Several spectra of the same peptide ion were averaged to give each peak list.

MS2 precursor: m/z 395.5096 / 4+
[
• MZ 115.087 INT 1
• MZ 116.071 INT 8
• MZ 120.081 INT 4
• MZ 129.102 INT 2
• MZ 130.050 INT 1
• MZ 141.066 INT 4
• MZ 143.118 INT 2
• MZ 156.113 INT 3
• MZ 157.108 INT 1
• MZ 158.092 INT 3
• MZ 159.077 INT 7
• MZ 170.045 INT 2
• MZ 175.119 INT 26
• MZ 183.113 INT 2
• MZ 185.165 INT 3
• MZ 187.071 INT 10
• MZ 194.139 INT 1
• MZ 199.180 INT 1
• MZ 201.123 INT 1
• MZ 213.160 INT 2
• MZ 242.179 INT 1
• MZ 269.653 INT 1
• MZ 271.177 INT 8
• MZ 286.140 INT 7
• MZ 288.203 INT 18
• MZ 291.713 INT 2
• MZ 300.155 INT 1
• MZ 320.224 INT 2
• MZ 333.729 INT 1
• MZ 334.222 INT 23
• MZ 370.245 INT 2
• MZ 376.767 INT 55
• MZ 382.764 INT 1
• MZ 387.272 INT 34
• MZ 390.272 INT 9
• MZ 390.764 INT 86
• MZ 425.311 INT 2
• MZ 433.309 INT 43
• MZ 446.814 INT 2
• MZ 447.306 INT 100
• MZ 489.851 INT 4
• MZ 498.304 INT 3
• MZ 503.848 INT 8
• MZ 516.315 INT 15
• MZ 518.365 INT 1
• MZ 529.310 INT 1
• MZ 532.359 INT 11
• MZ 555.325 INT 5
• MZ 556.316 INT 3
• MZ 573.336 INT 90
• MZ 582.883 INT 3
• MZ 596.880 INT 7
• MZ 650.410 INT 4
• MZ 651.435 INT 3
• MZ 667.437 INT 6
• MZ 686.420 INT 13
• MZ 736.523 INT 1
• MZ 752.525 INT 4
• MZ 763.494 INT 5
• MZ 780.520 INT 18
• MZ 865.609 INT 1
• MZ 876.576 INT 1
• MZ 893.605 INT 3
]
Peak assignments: y1 175.119, y2 288.203, y3 387.272, y3^2+ 194.139, y4 516.315, y5 573.336, y6 686.420, b2^2+ 157.108, b6 667.437, b6^2+ 334.222, b7 780.520, b7^2+ 390.764, b8 893.605, b8^2+ 447.306, b9^2+ 503.848, b10^2+ 532.359, b11^2+ 596.880, y1-NH3 158.092, y2-NH3 271.177, y3-NH3 370.245, y4-H2O 498.304, y5-H2O 555.325, b6-NH3 650.410, b7-NH3 763.494, b8-NH3 876.576, a7 752.525, a8 865.609, int(GE-CO) 159.077, int(VI-CO) 185.165, int(GE) 187.071, int(VI) 213.160, int(GEV) 286.140, int(LGE) 300.155
Assignment: RRVVVGLLLGEVIR, probability 0.99
Modified residues: none
Intensity explained: 76%
Cleavages seen: 9 of 13
Order taken from the database: V3-G6

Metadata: The sample derives from Escherichia coli. Dissociation method: HCD.